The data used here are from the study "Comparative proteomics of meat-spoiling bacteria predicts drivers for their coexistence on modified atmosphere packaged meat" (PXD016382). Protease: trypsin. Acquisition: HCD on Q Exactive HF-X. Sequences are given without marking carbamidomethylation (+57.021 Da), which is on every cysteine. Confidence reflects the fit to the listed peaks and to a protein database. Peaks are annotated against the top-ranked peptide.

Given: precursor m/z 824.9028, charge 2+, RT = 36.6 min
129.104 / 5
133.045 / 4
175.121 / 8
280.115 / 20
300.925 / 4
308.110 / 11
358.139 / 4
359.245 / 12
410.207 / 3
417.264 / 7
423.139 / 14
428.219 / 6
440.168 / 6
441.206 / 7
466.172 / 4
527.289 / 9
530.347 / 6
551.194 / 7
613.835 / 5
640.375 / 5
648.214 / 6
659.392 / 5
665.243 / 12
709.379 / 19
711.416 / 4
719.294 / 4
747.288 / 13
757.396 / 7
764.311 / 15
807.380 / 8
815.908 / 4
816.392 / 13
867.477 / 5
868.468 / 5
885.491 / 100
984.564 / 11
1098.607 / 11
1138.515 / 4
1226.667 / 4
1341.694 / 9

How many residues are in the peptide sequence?
13 amino acid residues.

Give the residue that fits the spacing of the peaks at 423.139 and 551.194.
The peaks are 128.055 apart, matching glutamine (Q) with residue mass 128.059.

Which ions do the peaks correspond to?
m/z 129.104: y1-18
m/z 133.045: a1
m/z 280.115: a2
m/z 308.110: b2
m/z 358.139: internal DQN
m/z 417.264: y3
m/z 423.139: b3
m/z 530.347: y4
m/z 551.194: b4
m/z 613.835: y10^2+
m/z 648.214: b5-17
m/z 659.392: y5
m/z 665.243: b5
m/z 747.288: b6-17
m/z 764.311: b6
m/z 816.392: precursor-17^2+
m/z 867.477: y7-18
m/z 868.468: y7-17
m/z 885.491: y7
m/z 984.564: y8
m/z 1098.607: y9
m/z 1226.667: y10
m/z 1341.694: y11

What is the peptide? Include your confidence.
CFDQNVPEEINRK (99%)

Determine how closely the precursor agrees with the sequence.
Taking 824.8910 as the calculated m/z, the error equals +14.3 ppm.

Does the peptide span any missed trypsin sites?
No cut occurred after R12, so the count is 1.